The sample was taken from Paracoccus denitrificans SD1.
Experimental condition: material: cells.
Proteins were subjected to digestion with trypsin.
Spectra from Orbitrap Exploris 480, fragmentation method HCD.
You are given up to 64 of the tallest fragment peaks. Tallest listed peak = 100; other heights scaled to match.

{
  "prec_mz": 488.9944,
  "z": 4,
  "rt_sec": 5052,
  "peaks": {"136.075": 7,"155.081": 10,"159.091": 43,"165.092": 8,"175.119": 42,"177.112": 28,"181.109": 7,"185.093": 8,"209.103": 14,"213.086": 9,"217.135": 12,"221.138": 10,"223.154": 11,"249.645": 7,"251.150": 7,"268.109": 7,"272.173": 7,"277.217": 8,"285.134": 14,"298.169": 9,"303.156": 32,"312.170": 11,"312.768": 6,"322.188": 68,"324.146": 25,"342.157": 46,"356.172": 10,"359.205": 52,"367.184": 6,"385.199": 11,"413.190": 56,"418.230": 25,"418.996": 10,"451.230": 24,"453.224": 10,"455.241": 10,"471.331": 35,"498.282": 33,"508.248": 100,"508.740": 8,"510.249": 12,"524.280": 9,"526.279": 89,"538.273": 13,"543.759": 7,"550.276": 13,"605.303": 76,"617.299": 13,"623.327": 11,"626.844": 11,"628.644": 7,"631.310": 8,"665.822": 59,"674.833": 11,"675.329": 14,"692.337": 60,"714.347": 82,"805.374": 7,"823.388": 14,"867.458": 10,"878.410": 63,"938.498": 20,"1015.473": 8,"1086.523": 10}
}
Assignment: AGFHLPPFAHWSPGEFR 99%
Monoisotopic mass: 1951.9482 Da | Share of listed intensity explained: 79% | Bonds covered: 13 of 16 | Species: Paracoccus denitrificans | Precursor neutral mass: 1951.948 Da
Identified fragments: y1 (175.119), y2 (322.188), y3 (451.230), y4 (508.248), y5 (605.303), y5++ (303.156), y6 (692.337), y7 (878.410), y8 (1015.473), y9 (1086.523), y9++ (543.759), y10++ (617.299), y11++ (665.822), y12++ (714.347), b4 (413.190), b5 (526.279), b6 (623.327), b6++ (312.170), b8 (867.458), b9 (938.498), b10++ (538.273), b11++ (631.310), b12++ (674.833), a4 (385.199), a5 (498.282), int(PG) (155.081), int(AH-CO) (181.109), int(SP) (185.093), int(AH) (209.103), int(HL-CO) (223.154), int(HL) (251.150), int(FH) (285.134), int(HW) (324.146), int(GFH) (342.157), int(FAH) (356.172), int(PFAH) (453.224), int(GFHL) (455.241), int(PPFAH) (550.276), W immonium (159.091), b12++ isotope (675.329)